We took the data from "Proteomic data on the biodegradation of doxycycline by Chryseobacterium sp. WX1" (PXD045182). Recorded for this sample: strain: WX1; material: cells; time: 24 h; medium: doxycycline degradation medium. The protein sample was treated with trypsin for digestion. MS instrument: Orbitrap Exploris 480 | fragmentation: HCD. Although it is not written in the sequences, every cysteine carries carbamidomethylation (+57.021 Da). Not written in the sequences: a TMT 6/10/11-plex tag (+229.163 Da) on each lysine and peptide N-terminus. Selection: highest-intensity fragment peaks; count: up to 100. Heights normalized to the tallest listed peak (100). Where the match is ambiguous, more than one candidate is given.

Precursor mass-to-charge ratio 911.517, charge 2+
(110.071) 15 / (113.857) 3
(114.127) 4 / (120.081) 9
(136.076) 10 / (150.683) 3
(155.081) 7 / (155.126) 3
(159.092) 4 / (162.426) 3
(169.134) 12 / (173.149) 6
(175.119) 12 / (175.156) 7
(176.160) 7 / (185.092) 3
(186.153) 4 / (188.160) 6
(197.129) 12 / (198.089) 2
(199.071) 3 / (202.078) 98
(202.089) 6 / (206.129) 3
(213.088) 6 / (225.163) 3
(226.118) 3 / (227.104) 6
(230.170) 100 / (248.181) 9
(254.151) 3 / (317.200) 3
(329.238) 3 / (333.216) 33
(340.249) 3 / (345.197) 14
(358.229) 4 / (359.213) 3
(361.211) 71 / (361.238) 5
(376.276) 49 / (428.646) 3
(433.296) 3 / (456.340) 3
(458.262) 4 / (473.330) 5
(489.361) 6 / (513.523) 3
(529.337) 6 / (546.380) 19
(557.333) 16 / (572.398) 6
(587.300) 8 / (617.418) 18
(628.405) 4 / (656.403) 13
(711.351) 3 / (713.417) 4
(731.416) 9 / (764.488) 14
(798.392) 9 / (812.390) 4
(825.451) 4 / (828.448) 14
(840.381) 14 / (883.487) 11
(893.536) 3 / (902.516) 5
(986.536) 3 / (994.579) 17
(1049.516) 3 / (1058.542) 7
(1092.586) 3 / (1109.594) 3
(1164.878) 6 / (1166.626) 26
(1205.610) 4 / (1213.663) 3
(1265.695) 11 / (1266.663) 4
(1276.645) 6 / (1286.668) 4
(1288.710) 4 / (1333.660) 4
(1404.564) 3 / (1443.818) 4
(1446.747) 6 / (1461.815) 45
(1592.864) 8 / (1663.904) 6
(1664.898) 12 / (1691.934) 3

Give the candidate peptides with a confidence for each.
{"MPVVGDTEFAGLK": "firm"}

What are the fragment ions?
{"376.28": "y1", "489.36": "y2", "546.38": "y3", "617.42": "y4", "764.49": "y5", "893.54": "y6", "994.58": "y7", "1109.59": "y8", "1166.63": "y9", "1265.70": "y10", "1461.82": "y12", "731.42": "y12(2+)", "361.21": "b1", "458.26": "b2", "557.33": "b3", "656.40": "b4", "713.42": "b5", "828.45": "b6", "1058.54": "b8", "1205.61": "b9", "1276.65": "b10", "1333.66": "b11", "1446.75": "b12", "1092.59": "y8-NH3", "1443.82": "y12-H2O", "333.22": "a1", "529.34": "a3", "628.41": "a4", "902.52": "precursor-H2O(2+)", "169.13": "internal-PV-CO", "197.13": "internal-PV", "120.08": "imm(F)", "230.17": "tag ion"}

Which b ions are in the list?
b1, b2, b3, b4, b5, b6, b8, b9, b10, b11 and b12.

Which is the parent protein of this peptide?
3-phosphoglycerate dehydrogenase (EU348_09225, A0A411DM41, Chryseobacterium indologenes), residues 123 to 135.

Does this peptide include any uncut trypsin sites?
It has none.

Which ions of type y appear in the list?
y1, y2, y3, y4, y5, y6, y7, y8, y9, y10 and y12.